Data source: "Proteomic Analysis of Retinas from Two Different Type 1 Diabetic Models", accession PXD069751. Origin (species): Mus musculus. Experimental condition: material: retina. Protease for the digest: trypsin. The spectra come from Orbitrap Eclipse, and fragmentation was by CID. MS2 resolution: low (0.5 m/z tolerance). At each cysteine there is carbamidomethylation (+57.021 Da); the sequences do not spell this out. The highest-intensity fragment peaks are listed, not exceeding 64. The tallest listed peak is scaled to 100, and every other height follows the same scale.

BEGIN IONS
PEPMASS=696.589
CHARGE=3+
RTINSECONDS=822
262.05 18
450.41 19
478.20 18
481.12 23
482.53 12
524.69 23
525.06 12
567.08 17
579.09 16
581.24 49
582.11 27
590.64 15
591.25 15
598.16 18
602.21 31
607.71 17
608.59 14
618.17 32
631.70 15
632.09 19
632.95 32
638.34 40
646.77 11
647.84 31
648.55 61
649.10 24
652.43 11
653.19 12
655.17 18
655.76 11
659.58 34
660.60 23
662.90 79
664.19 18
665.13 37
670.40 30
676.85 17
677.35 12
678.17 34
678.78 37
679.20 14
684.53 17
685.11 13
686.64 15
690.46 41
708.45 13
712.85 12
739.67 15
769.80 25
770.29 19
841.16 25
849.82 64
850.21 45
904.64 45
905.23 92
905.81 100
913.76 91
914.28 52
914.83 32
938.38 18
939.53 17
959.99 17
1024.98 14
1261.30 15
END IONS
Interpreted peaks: y5 (653.19); y8 2+ +GHN (481.12); y9 2+ +S (524.69); y10 2+ +F (598.16); y11 2+ +N (655.17); y12 2+ +D (712.85); y13 2+ +N (769.80); y14 2+ +C (849.82); y14 3+ (567.08); y15 2+ +Q (913.76); y16 3+ +C (662.90); b2 +TC (262.05); b5 +QCN (664.19); b11-H2O 2+ (652.43)
Possible peptides: {"TCQCNDNFSGHNCGTCR": "near certain, 99%"}
Mods: only the fixed ones
Intensity explained: 24%
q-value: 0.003
Taxon: Mus musculus
Observed mass: 2086.745 Da
Residues the ladder does not order: G10-N12, C13-R17